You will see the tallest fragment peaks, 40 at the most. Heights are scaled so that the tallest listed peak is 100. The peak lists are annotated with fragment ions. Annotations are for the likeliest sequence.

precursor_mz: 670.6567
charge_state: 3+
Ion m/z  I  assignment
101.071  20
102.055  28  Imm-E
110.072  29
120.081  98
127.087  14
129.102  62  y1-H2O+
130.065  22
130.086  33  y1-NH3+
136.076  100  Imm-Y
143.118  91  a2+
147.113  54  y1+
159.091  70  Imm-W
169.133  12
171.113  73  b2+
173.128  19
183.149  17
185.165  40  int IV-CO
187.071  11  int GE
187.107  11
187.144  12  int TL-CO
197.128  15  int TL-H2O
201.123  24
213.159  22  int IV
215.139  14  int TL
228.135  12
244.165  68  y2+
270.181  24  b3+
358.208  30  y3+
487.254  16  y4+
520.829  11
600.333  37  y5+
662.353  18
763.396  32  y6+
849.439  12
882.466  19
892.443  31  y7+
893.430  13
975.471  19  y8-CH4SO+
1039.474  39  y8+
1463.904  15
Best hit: GIVWGEDTLM[Oxidation]EYLENPK
Assignment confidence: almost certain
Chemical formula: C90H136N20O30S
Calculated mass: 2008.9452 Da
Bond coverage: 10 of 16
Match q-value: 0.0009
From protein: Cytochrome c (cyc, Q6IQM2)
Protein positions: 57-73
Measured neutral mass: 2008.948 Da
Stretches of unproven order: G1-I2, W4-L9

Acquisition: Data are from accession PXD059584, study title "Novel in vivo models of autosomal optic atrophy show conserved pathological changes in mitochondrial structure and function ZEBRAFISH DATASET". Derived from Danio rerio. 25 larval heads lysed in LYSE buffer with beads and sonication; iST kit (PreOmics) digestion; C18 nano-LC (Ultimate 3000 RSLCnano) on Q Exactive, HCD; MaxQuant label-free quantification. The sample: material: larval heads. enzyme=trypsin. Acquired on Q Exactive. Peaks come from MaxQuant's processed lists, in which most multiply charged fragments are given as 1+.